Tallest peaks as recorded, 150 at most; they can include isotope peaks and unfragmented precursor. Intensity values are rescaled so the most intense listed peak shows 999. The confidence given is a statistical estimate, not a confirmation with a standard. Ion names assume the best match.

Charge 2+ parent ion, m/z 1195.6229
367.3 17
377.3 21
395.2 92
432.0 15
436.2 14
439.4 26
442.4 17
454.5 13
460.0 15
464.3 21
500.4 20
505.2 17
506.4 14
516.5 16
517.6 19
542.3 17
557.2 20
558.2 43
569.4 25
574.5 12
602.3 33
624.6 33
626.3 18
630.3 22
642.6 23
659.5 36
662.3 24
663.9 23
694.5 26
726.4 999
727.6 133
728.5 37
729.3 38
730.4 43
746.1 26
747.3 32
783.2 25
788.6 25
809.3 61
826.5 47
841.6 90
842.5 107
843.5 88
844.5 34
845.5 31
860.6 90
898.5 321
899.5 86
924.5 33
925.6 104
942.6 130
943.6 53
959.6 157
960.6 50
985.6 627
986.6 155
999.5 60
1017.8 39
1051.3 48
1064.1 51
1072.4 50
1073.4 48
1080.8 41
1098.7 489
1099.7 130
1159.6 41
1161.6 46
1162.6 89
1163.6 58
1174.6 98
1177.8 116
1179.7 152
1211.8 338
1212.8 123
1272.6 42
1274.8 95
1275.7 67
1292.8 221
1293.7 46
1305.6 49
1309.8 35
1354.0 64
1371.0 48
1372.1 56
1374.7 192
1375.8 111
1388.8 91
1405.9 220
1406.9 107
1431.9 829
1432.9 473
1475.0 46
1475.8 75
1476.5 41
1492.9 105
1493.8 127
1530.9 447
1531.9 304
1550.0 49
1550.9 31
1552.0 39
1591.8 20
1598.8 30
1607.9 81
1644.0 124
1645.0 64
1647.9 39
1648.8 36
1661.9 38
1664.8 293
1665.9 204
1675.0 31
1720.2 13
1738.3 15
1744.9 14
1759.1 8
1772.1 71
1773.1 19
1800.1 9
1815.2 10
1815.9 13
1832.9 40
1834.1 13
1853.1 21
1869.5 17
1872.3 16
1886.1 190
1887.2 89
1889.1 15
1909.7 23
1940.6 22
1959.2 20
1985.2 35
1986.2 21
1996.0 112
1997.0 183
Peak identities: y(3) (395.2); y(6) (726.4); y(7) (841.6); y(8) (898.5); y(9) (985.6); y(10) (1098.7); y(11) (1211.8); y(13) (1431.9); y(14) (1530.9); y(15) (1644.0); y(16) (1772.1); y(17) (1886.1); y(18) (1985.2); b(8) (860.6); b(9) (959.6); b(11) (1179.7); b(12) (1292.8); b(13) (1405.9); b(14) (1492.9); b(15) (1550.0); b(16) (1664.8); b(19) (1996.0); y(3)-H2O (377.3); b(6)-NH3 (602.3); b(7)-NH3 (730.4); b(8)-H2O (842.5); b(9)-NH3 (942.6); b(10)-NH3 (999.5); b(11)-H2O (1161.6); b(11)-NH3 (1162.6); b(12)-H2O (1274.8); b(13)-NH3 (1388.8); b(14)-H2O (1475.0); b(14)-NH3 (1475.8); b(16)-NH3 (1647.9); y(6) isotope (727.6); y(8) isotope (899.5); b(9) isotope (960.6); y(9) isotope (986.6); y(10) isotope (1099.7); b(11)-NH3 isotope (1163.6); y(11) isotope (1212.8); b(12) isotope (1293.7); b(13) isotope (1406.9); y(13) isotope (1432.9); y(14) isotope (1531.9); b(15) isotope (1550.9); y(15) isotope (1645.0); b(16)-NH3 isotope (1648.8); b(16) isotope (1665.9); y(16) isotope (1773.1); y(17) isotope (1887.2); y(18) isotope (1986.2)
Ranked matches: {"GYNAVNQIVGYLLSGDPAYIPR[Label:13C(6)15N(4)]": "99%"}
PTMs: a heavy SILAC label on R22; Formula: C103[13C]6H166N24[15N]4O32; Monoisotopic mass: 2389.2306 Da; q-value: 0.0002; Protein match: UPF0297 protein NWMN_1518 (NWMN_1518, A6QHF8); Species: Staphylococcus aureus; Measured neutral mass: 2389.231 Da; Order not shown by the fragments: G1-A4, G10-Y11, P17-Y19, I20-R22

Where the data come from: The material is from Staphylococcus aureus subsp. aureus str. Newman. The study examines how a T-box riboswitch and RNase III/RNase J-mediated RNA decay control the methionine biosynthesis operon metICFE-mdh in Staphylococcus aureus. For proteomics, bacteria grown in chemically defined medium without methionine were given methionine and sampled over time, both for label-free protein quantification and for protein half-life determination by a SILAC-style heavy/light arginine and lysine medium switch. Experimental condition: strain: Newman; material: cells; medium: chemically defined medium without methionine; treatment: methionine addition after methionine deprivation; dose: 10 mM methionine. Digested with trypsin. Fragment masses are of low resolution, good to about 0.5 m/z.